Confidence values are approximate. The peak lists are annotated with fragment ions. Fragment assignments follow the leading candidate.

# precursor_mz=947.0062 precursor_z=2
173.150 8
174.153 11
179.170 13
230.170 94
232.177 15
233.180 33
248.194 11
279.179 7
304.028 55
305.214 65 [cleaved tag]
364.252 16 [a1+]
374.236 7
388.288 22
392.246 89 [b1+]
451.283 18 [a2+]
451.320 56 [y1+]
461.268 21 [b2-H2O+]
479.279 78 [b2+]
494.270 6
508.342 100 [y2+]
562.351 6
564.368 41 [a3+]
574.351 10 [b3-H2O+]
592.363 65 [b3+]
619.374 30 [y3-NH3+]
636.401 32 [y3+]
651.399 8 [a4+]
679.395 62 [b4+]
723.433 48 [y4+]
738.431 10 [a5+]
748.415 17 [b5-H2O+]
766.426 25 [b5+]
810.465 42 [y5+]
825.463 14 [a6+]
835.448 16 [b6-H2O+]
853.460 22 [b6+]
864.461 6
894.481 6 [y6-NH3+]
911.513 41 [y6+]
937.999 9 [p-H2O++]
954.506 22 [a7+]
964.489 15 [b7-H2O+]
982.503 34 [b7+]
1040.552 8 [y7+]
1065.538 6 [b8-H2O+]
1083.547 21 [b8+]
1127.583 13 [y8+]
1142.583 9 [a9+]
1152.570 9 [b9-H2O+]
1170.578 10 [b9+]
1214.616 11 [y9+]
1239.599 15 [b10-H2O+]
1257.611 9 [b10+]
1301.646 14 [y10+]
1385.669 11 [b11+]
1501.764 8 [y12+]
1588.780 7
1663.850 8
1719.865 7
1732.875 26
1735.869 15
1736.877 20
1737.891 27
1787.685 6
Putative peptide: [+304.2071]-SSLSSSETSSQGK[+304.2071] [0.99]
Molecular formula: C65[13C]14H135N17[15N]4O31; Theoretical neutral mass: 1891.9984 Da; Intensity explained: 74%; Bonds covered: 12 of 12; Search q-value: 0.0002; Stretches of unproven order: none

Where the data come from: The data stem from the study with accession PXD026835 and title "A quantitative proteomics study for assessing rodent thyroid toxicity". The sample under study is from Rattus norvegicus. Sample conditions: strain: Wistar (RjHan:WI), male; material: liver; fraction: 1. The digestion used trypsin. Which instrument and fragmentation? Q Exactive HF and HCD.